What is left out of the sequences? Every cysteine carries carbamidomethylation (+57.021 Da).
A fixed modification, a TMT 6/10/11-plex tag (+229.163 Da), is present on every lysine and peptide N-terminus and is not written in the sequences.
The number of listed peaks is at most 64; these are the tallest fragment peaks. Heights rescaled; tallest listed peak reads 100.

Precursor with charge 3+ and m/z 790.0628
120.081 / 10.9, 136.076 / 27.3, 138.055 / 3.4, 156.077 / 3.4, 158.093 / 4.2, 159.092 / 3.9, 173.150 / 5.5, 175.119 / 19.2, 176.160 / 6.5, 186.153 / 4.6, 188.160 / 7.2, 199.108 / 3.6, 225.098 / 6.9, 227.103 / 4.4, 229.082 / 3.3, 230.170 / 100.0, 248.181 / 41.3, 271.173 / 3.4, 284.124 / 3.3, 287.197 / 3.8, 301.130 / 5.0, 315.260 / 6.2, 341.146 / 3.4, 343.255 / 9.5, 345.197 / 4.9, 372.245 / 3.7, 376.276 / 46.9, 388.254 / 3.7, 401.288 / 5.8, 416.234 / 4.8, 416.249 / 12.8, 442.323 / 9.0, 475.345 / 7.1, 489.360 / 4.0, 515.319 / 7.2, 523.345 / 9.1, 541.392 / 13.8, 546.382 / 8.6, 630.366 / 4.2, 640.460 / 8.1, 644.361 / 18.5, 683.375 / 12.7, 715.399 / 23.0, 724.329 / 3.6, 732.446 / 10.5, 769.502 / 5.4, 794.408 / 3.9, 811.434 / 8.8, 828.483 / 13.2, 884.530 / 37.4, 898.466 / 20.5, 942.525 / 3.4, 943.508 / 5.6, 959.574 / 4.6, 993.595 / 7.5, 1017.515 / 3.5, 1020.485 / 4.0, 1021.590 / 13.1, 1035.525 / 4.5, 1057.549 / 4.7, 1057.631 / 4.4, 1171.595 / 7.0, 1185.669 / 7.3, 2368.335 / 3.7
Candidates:
1. WVEALNNNYHSQCFK (90%)
Modifications: only the fixed ones | Theoretical neutral mass: 2367.1836 Da | Matched intensity: 49% | Observed mass: 2367.167 Da | Order not fixed by the main ion series: N7-Y9
Peak labels: 376.276 = y1, 523.345 = y2, 683.375 = y3, 811.434 = y4, 898.466 = y5, 1035.525 = y6, 416.249 = b1, 515.319 = b2, 644.361 = b3, 715.399 = b4, 828.483 = b5, 942.525 = b6, 794.408 = y4-NH3, 1017.515 = y6-H2O, 388.254 = a1, 120.081 = Imm-F, 136.076 = Imm-Y, 159.092 = Imm-W, 230.170 = cleaved tag

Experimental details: Sample details: organism: Eulimnogammarus verrucosus; material: whole body; mixed conditions: heat shock (24.6 °C, 24 h), control 6 °C before and after exposition, pooled reference. Protease: trypsin. Spectra were acquired on Q Exactive. Peaks come from MaxQuant's processed lists, in which most multiply charged fragments are given as 1+.